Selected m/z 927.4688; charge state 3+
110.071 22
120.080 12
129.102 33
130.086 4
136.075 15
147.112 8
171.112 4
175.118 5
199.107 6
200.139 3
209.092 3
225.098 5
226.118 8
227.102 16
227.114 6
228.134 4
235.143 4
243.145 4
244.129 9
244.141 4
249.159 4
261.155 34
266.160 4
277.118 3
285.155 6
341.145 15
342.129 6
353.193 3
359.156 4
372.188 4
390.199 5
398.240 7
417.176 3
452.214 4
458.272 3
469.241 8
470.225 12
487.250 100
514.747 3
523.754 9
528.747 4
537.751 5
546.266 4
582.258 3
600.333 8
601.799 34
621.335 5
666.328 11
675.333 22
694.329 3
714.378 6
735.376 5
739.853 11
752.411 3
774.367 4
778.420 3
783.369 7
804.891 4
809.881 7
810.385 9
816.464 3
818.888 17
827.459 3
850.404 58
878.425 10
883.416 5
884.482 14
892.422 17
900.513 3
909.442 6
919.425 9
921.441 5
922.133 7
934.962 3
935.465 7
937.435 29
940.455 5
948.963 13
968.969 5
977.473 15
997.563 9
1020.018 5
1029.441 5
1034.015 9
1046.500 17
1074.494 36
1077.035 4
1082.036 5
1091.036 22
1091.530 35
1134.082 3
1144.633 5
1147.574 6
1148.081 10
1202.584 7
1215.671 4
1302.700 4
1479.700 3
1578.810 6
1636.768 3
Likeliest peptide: SRLTYNDSHKFESAFLGLNIPENK
Est. probability: 0.99
Next best: -
PTMs: none | Error: -3.0 ppm | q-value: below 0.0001 | Protein: Phosphoribosylformylglycinamidine synthase (purL, A0A2G8IAN7) | Position in protein: 1116-1139 | Taxon: Prevotella intermedia | Neutral mass: 2779.385 Da | Residues whose order the peaks leave open: S1-R2, L3-T4
Assigned peaks: 110.071 = imm(H), 120.080 = imm(F), 129.102 = y1-H2O, 130.086 = y1-NH3, 136.075 = imm(Y), 147.112 = y1, 171.112 = int. LG, 199.107 = int. PE-CO, 200.139 = int. LN-CO, 209.092 = int. PE-H2O, 225.098 = int. SH, 227.102 = int. PE, 227.114 = b2-NH3, 228.134 = int. LN, 243.145 = y2-H2O, 244.129 = y4++, 244.141 = b2, 261.155 = y2, 266.160 = int. HK, 277.118 = int. FE, 285.155 = int. GLN, 341.145 = int. PEN, 353.193 = int. SHK, 372.188 = y3-H2O, 390.199 = y3, 398.240 = int. LGLN, 458.272 = b4, 469.241 = y4-H2O, 470.225 = y4-NH3, 487.250 = y4, 528.747 = b9-H2O++, 537.751 = b9++, 600.333 = y5, 601.799 = b10++, 621.335 = b5, 666.328 = b11-H2O++, 675.333 = b11++, 714.378 = y6, 735.376 = b6, 739.853 = b12++, 774.367 = b13-H2O++, 783.369 = b13++, 809.881 = b14-H2O++, 810.385 = b14-H2O++ iso1, 818.888 = b14++, 827.459 = y7, 850.404 = b7, 883.416 = b15-H2O++, 884.482 = y8, 892.422 = b15++, 909.442 = a8, 919.425 = b8-H2O, 937.435 = b8, 940.455 = b16-NH3++, 948.963 = b16++, 968.969 = b17-NH3++, 977.473 = b17++, 997.563 = y9, 1034.015 = b18++, 1046.500 = a9, 1074.494 = b9, 1082.036 = b19-H2O++, 1091.036 = b19++, 1091.530 = b19++ iso1, 1144.633 = y10, 1147.574 = b20++, 1148.081 = b20++ iso1, 1202.584 = b10, 1215.671 = y11, 1302.700 = y12, 1578.810 = y14, 1636.768 = b14

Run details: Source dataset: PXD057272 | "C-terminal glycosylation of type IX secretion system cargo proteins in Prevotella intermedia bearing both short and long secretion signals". Sample origin: Prevotella intermedia ATCC 25611 = DSM 20706. Sample details: strain: ATCC 25611; medium: brain-heart infusion and tryptic soy broth with hemin, vitamin K and cysteine; time: 24 h growth. Proteins were proteolysed with trypsin. Tandem mass spectra were obtained on Orbitrap Fusion Lumos.